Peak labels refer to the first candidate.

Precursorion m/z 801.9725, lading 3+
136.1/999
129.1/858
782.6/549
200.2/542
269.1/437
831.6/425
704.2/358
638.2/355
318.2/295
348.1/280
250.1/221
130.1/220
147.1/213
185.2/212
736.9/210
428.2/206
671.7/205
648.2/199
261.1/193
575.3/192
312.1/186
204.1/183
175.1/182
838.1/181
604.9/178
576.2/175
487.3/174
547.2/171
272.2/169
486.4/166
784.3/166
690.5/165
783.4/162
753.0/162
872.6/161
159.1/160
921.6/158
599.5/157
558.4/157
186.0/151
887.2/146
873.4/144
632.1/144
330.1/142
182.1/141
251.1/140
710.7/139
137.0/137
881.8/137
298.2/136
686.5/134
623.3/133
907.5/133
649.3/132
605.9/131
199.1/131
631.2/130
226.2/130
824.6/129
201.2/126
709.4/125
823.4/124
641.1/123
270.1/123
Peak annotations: 129.1 y1-H2O, 147.1 y1, 182.1 b2-H2O, 200.2 b2, 204.1 y2, 261.1 y3, 269.1 b3-H3PO4, 318.2 y4, 486.4 y9^2, 575.3 y6, 648.2 y12^2, 831.6 y15^2 or y16-H3PO4^2
Best hit: AKS[+79.9663]PT[+79.9663]PSLS[+79.9663]PARNS[+79.9663]DQEGGGK
Confidence in the match: 0.70
Other candidates: AKS[+79.9663]PT[+79.9663]PS[+79.9663]LSPARNS[+79.9663]DQEGGGK, 0.15; AKS[+79.9663]PTPS[+79.9663]LS[+79.9663]PARNS[+79.9663]DQEGGGK, 0.05
The doubt is over which residue is modified.
Observed mass: 2402.896 Da

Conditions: This sample is of Mus musculus origin. The instrument was Orbitrap Fusion Lumos. Fragment masses are of low resolution, good to about 0.5 m/z.